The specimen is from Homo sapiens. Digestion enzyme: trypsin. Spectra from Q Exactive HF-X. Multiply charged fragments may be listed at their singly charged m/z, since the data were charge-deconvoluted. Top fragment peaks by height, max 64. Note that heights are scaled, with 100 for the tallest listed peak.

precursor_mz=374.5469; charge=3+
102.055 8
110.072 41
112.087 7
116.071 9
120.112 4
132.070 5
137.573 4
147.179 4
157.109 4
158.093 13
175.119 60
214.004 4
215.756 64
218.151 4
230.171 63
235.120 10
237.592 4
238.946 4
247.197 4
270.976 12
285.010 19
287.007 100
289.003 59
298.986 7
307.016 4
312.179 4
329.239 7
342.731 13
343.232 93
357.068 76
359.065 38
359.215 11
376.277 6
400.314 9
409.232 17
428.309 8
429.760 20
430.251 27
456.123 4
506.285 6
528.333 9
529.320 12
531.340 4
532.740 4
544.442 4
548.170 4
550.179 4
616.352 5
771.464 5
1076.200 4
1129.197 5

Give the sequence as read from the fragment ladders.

The precursor sits at m/z 374.5469 with charge 3+, so the neutral mass is 1120.619 Da.

From a start of water plus a proton (19.018), the y ions read from the C-terminal end:
y1 175.119: +156.101 = R
y2 312.179: +137.060 = H
y3 409.232: +97.053 = P
y4 506.285: +97.053 = P
From the end of the y ladder to the whole peptide (MH+): 615.34 = an unassigned stretch

Starting from a proton (1.007), the b series reads from the N-terminus:
b1 359.215: +358.208 = E with the terminal +229.16
b2 430.251: +71.036 = A
b3 529.320: +99.069 = V
b4 616.352: +87.032 = S

(+229.16)-EAVSPPHR, calculated mass 1120.619 Da, is the peptide that was matched.

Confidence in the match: high
Assignments:
| m/z | ion |
|---|---|
| 102.06 | immonium E |
| 110.07 | immonium H |
| 112.09 | immonium R-NH3 |
| 157.11 | y1-H2O+ |
| 158.09 | y1-NH3+ |
| 175.12 | y1+ |
| 230.17 | cleaved tag |
| 312.18 | y2+ |
| 359.22 | b1+ |
| 409.23 | y3+ |
| 430.25 | b2+ |
| 506.29 | y4+ |
| 529.32 | b3+ |
| 616.35 | b4+ |